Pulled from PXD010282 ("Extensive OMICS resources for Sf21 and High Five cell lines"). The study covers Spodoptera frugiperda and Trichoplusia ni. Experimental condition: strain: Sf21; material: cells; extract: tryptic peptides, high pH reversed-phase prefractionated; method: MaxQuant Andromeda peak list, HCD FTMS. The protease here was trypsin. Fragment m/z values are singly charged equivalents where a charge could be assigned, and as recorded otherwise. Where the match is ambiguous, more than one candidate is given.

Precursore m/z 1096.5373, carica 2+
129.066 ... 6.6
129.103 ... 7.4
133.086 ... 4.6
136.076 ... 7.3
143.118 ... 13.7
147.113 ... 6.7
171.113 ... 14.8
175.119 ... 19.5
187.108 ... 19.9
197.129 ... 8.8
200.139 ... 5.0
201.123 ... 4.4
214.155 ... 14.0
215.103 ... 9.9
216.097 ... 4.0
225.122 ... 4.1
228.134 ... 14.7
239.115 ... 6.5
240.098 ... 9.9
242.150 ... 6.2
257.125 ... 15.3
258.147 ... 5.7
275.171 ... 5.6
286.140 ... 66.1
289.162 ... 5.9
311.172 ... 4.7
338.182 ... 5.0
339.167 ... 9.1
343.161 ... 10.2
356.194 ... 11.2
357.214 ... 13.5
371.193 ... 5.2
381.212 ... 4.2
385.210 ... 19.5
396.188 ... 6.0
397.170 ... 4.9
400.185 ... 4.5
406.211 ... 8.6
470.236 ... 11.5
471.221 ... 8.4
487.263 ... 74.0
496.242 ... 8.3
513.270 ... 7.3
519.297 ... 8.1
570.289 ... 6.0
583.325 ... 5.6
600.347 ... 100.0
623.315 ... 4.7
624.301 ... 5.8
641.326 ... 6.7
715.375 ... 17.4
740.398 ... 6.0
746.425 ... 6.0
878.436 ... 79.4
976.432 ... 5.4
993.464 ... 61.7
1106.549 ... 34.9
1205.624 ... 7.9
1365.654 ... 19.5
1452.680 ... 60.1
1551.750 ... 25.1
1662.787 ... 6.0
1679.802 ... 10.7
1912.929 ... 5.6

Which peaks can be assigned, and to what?
y5 (600.35); y7 (878.44); y4 (487.26); b3 (286.14); y8 (993.46); y12 (1452.68); y9 (1106.55); y13 (1551.75); int(VS) (187.11); b4 (385.21); y1 (175.12); y11 (1365.65); y6 (715.38); int(QQ) (257.13); b2 (171.11); int(VQ) (228.13); a2 (143.12); a4 (357.21); y4-NH3 (470.24); int(VQQ) (356.19); y14 (1679.80); int(DVQ) (343.16); int(DV) (215.10); int(DVQQ) (471.22); b5-NH3 (496.24); y10 (1205.62); immonium Y (136.08); b5 (513.27); b6 (641.33); b7 (740.40); y14-NH3 (1662.79); y2 (289.16); b6-NH3 (624.30); a3 (258.15); y5-NH3 (583.33); y8-NH3 (976.43); int(VQ-CO) (200.14); b6-H2O (623.32); int(TN) (216.10)

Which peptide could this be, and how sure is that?
GIDVQQVSC[+57.0215]VIN[+0.9840]YDLPTNR
Confidence: 99%

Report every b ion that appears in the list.
b2, b3, b4, b5, b6 and b7.